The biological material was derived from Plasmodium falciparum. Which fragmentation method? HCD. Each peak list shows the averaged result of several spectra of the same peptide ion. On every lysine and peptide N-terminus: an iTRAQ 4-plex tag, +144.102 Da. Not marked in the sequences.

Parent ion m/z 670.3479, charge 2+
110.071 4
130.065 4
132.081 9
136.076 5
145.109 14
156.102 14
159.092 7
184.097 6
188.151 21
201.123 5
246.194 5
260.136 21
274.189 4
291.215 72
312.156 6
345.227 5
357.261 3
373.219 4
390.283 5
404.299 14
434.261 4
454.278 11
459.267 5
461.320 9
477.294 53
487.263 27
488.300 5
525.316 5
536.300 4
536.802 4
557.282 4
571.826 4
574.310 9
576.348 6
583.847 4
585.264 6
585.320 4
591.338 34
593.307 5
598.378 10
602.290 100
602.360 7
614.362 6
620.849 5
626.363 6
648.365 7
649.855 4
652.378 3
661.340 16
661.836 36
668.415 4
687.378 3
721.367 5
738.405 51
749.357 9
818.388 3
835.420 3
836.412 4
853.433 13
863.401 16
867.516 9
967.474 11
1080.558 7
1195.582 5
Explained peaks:
291.215: y1 +K
477.294: y2 +W
591.338: y3 +N
738.405: y4 +F
853.433: y5 +D
967.474: y6 +N
1080.558: y7 +L
260.136: b1 +D
373.219: b2 +L
487.263: b3 +N
602.290: b4 +D
749.357: b5 +F
863.401: b6 +N
274.189: y1-NH3
574.310: y3-NH3
835.420: y5-H2O
836.412: y5-NH3
585.264: b4-NH3
345.227: a2
459.267: a3
721.367: a5
661.340: parent-H2O(2+)
661.836: parent-NH3(2+)
159.092: immonium W
145.109: cleaved tag
Ranked matches: {"DLNDFNWK": "secure"}
Calculated monoisotopic mass: 1338.6812 Da
Share of listed intensity explained: 69%
Cleavages seen: 7 of 7
Taxon: Plasmodium falciparum